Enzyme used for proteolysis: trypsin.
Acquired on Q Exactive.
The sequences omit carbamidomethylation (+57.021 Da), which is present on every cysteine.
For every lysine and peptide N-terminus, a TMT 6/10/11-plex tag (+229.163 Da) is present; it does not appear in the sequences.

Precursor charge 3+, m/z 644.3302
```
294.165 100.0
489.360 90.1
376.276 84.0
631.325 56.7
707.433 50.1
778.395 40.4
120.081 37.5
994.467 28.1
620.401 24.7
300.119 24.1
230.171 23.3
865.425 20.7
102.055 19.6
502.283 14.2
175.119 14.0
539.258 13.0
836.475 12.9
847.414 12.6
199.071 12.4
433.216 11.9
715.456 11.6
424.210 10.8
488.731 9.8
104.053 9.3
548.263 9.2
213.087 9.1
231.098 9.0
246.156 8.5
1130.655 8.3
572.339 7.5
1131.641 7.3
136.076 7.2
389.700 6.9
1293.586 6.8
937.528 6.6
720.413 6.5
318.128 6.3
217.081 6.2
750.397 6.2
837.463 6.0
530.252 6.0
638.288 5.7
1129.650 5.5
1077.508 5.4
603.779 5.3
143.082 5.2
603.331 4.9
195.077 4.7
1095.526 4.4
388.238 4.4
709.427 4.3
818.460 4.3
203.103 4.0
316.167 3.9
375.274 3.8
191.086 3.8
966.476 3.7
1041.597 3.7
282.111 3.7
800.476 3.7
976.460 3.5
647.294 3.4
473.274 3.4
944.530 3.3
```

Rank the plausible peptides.
SANEFSETESMLK 99%

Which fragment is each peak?
102.055 (imm. E) | 104.053 (imm. M) | 120.081 (imm. F) | 199.071 (internal SE-H2O) | 203.103 (internal ET-CO) | 213.087 (internal ET-H2O) | 217.081 (internal SE) | 230.171 (cleaved tag) | 231.098 (internal ET) | 300.119 (internal SET-H2O) | 318.128 (internal SET) | 376.276 (y1) | 388.238 (b2) | 489.360 (y2) | 502.283 (b3) | 603.331 (a4) | 620.401 (y3) | 631.325 (b4) | 707.433 (y4) | 750.397 (a5) | 778.395 (b5) | 818.460 (y5-H2O) | 836.475 (y5) | 847.414 (b6-H2O) | 865.425 (b6) | 937.528 (y6) | 966.476 (a7) | 976.460 (b7-H2O) | 994.467 (b7) | 1077.508 (b8-H2O) | 1095.526 (b8) | 1293.586 (b10-H2O)

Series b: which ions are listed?
b2, b3, b4, b5, b6, b7 and b8.

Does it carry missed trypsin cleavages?
None were missed.

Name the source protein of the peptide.
Leukotriene A-4 hydrolase (Lta4h, P24527), residues 231 to 243.